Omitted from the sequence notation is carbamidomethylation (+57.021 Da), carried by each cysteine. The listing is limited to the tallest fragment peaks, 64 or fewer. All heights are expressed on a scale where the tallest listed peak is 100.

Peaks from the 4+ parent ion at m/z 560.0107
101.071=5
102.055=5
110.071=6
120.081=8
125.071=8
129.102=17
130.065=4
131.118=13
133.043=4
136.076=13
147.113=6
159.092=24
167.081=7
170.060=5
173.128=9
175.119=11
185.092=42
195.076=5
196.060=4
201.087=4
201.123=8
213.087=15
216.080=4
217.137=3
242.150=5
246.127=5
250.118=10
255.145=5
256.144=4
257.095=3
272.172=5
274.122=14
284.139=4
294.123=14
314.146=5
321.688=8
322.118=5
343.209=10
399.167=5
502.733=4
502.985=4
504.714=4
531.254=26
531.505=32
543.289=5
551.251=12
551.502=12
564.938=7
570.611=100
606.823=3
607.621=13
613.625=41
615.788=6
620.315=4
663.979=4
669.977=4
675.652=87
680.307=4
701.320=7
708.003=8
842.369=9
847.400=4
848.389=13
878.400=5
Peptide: DPWEPPREGREESEAEAPR
How sure: confident
Elemental formula: C94H141N29O35 | Theoretical neutral mass: 2236.0145 Da | Mass error: -0.4 ppm | Intensity explained: 60% | Protein match: Nestin (NES, P48681) | Location: 1163-1181 | Precursor neutral mass: 2236.014 Da | Order taken from the database: P5-R7, G9-E14, A15-E16
Ion assignments:
y_1: 175.119
y_2: 272.172
y_3: 343.209
y_5: 543.289
y_11++: 615.788
y_12++: 680.307
y_15+++: 570.611
y_16+++: 613.625
y_17+++: 675.652
y_18+++: 708.003
y_18++++: 531.254
b_2: 213.087
b_3: 399.167
y_2-NH3: 255.145
b_2-H2O: 195.076
a_2: 185.092
int(EA): 201.087
int(PW-CO): 256.144
int(PW): 284.139
immonium E: 102.055
immonium W: 159.092
y_18++++ M+1: 531.505

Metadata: Sample: Homo sapiens. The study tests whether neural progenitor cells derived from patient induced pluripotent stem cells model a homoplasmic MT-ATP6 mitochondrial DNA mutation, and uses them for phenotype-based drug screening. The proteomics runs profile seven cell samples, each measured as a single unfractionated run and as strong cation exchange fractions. Sample details: method: strong cation exchange fractionation; extract: strong cation exchange peptide fraction; fraction: SCX fraction 5. enzyme=trypsin. The peptide ions were fragmented by HCD.